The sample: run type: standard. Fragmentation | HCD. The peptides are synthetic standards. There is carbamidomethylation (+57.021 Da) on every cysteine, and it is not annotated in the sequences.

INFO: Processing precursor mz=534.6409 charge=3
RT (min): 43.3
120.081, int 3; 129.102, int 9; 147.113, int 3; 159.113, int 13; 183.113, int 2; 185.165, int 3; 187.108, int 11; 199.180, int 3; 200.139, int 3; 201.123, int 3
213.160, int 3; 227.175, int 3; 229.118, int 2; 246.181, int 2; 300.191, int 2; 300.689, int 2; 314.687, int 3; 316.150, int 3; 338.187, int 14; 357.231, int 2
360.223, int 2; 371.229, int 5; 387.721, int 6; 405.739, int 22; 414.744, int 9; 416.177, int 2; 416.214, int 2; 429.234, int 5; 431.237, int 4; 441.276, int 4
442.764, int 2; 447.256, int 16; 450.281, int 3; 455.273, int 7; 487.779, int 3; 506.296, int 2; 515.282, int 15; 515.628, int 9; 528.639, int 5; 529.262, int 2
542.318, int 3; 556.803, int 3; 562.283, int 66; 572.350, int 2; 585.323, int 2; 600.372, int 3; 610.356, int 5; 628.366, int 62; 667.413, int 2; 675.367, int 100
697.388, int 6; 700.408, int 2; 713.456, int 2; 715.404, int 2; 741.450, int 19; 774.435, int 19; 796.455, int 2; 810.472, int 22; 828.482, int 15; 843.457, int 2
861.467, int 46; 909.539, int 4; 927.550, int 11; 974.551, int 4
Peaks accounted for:
ion	m/z
y(1) +K	147.11
y(2) +V	246.18
y(3) +N	360.22
y(4) +S	447.26
y(5) +D	562.28
y(6) +L	675.37
y(6)(2+)	338.19
y(7) +V	774.44
y(7)(2+)	387.72
y(8) +S	861.47
y(8)(2+)	431.24
y(9) +I	974.55
y(9)(2+)	487.78
b(2) +AK	200.14
b(4) +TD	416.21
b(5) +V	515.28
b(6) +L	628.37
b(6)(2+)	314.69
b(7) +I	741.45
b(7)(2+)	371.23
b(8) +S	828.48
b(8)(2+)	414.74
b(9) +V	927.55
y(1)-18	129.10
y(8)-18	843.46
b(2)-17	183.11
b(6)-18	610.36
b(8)-18	810.47
b(8)-18(2+)	405.74
b(9)-18	909.54
b(9)-18(2+)	455.27
a(6)	600.37
a(7)	713.46
p-18(3+)	528.64
int(SV-28)	159.11
int(VL-28)	185.17
int(SV)	187.11
int(LI-28)	199.18
int(IS)	201.12
int(VL)	213.16
int(LI)	227.18
int(LD)	229.12
int(ISV)	300.19
int(TDV)	316.15
int(DSNV)	416.18
int(TDVL)	429.23
Leading candidate: AKTDVLISVLDSNVK [0.99]
Mods: none
Formula: C70H124N18O24
Error: -1.7 ppm
Share of listed intensity explained: 91%
Order not fixed by the main ion series: A1-K2, T3-D4